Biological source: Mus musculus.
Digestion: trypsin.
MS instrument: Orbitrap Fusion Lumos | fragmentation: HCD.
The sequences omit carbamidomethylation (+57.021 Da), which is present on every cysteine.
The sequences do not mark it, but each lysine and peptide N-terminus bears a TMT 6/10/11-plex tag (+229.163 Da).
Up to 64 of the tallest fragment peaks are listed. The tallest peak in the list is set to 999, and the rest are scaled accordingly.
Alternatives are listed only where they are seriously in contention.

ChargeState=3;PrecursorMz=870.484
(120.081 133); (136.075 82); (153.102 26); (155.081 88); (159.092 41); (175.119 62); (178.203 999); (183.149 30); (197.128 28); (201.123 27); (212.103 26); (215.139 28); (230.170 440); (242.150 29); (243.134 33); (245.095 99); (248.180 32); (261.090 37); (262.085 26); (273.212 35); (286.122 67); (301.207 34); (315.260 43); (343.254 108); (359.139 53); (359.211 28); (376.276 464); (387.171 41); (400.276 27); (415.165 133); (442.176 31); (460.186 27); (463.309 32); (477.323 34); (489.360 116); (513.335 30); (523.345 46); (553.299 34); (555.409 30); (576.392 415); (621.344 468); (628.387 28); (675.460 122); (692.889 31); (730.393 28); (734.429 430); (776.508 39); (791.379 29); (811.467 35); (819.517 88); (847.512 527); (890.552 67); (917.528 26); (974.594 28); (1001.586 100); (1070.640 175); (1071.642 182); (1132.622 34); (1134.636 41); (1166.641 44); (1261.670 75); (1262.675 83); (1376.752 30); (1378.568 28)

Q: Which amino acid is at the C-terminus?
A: Lysine (K)

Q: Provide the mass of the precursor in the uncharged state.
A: From (m/z − 1.00728) × 3 we get 2608.430 Da.

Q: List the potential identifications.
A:
- LYDLLPGMELTPM[Oxidation]NTVSLK | 98%

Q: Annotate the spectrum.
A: 376.28 -> y1 | 489.36 -> y2 | 576.39 -> y3 | 675.46 -> y4 | 776.51 -> y5 | 890.55 -> y6 | 1134.64 -> y8 | 343.25 -> b1 | 621.34 -> b3 | 734.43 -> b4 | 847.51 -> b5 | 1001.59 -> b7 | 1132.62 -> b8 | 1261.67 -> b9 | 1070.64 -> y8-CH4SO | 315.26 -> a1 | 819.52 -> a5 | 155.08 -> int(PG) | 197.13 -> int(LT-H2O) | 201.12 -> int(TV) | 215.14 -> int(LT) | 243.13 -> int(EL) | 245.10 -> int(PM[Oxidation]) | 261.09 -> int(ME) | 262.09 -> int(M[Oxidation]N) | 286.12 -> int(PGM) | 359.14 -> int(PM[Oxidation]N) | 415.17 -> int(PGME) | 460.19 -> int(TPM[Oxidation]N) | 136.08 -> immonium Y | 230.17 -> whole tag | 1071.64 -> y8-CH4SO M+1 | 1262.68 -> b9 M+1

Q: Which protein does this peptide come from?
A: APOBEC1 complementation factor (A1cf, Q5YD48), residues 422 to 440.

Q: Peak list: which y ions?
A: y1, y2, y3, y4, y5, y6 and y8.